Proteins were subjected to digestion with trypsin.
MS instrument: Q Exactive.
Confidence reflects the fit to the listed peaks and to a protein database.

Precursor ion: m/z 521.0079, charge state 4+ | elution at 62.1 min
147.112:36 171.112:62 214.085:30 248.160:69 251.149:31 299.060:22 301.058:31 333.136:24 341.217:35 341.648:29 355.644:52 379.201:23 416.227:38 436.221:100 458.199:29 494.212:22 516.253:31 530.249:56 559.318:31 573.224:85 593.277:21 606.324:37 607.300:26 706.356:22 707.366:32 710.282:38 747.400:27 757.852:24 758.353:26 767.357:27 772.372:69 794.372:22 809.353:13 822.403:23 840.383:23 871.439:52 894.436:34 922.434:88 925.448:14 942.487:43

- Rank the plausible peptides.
  ADRDN(deam)HVLHVTDTGIGMTK
Certainty: good
Not ruled out: n/a

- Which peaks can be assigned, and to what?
  147.11 [y1], 248.16 [y2], 379.20 [y3], 436.22 [y4], 606.32 [y6], 707.37 [y7], 822.40 [y8], 458.20 [b4], 573.22 [b5], 710.28 [b6], 355.64 [b6^2+], 809.35 [b7], 922.43 [b8], 530.25 [b9^2+], 757.85 [b14-H2O^2+], 894.44 [a8], 171.11 [int(GI)], 251.15 [int(LH)], 758.35 [b14-H2O^2+ isotope]

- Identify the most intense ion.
  m/z 436.221 represents y4, namely the last 4 residues (GMTK), charge 1+.

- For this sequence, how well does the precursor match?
  The m/z should be 521.0075 in theory, so the error is +0.8 ppm.

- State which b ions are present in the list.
  b4, b5, b6, b7, b8 and b9.

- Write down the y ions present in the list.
  y1, y2, y3, y4, y6, y7 and y8.